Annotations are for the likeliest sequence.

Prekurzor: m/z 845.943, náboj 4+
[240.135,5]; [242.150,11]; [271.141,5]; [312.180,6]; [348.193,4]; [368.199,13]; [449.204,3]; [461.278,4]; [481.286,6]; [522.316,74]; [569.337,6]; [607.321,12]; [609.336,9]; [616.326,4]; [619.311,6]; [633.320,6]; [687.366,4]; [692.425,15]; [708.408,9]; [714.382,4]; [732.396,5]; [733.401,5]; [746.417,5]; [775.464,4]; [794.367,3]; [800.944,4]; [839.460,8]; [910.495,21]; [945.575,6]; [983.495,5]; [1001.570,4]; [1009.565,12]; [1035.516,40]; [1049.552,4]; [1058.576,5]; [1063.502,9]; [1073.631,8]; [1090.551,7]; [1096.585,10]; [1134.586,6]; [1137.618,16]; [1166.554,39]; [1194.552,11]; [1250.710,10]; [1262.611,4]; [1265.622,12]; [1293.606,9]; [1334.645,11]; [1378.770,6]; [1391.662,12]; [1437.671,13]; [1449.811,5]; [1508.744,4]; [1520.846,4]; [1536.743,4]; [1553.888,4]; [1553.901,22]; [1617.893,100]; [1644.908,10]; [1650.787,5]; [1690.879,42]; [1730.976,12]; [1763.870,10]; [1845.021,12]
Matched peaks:
312.180: y2 +HR
522.316: y4 +PL
692.425: y6 +GI
839.460: y7 +M[Oxidation]
910.495: y8 +A
1009.565: y9 +V
1137.618: y10 +Q
1250.710: y11 +L
1378.770: y12 +Q
1449.811: y13 +A
1520.846: y14 +A
1617.893: y15 +P
1730.976: y16 +L
1845.021: y17 +N
1058.576: y20++ +S[Formyl]GV
242.150: b2 +LQ
607.321: b5 +VEH
1035.516: b9
1166.554: b10 +M
1265.622: b11 +V
633.320: b11++
1437.671: b13 +S[Formyl]G
1536.743: b14 +V
1650.787: b15 +N
1763.870: b16 +L
775.464: y7-CH4SO
1073.631: y10-CH4SO
1553.901: y15-CH4SO
800.944: y15-NH3++
1508.744: a14
1690.879: precursor++
240.135: int. PAA
271.141: int. GVN
609.336: int. PAAQLQ
Call: LQVEHPTTEMVS[Formyl]GVNLPAAQLQVAM[Oxidation]GIPLHR
Confidence: moderate
Precursor neutral mass: 3379.743 Da

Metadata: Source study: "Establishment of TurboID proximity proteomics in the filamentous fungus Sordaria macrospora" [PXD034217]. Source organism: Sordaria macrospora. The study establishes TurboID-based proximity labeling (BioID) in the filamentous fungus Sordaria macrospora, using the STRIPAK complex interactor SCI1 as bait. Four biological replicates of a deletion strain complemented with SCI1-TurboID and four of a control strain expressing free TurboID were biotin-boosted, and biotinylated proteins were affinity-enriched and quantified label-free. Experimental condition: material: mycelium; medium: Sordaria Westergaard's medium with 50 nM biotin and 40 mg/L arginine; time: 4 days growth; treatment: biotin boost 10 µM, 30 min; extract: biotin affinity purification (Strep-Tactin). Enzyme used for proteolysis: trypsin. Instrument used: Q Exactive HF. Peaks come from MaxQuant's processed lists, in which most multiply charged fragments are given as 1+.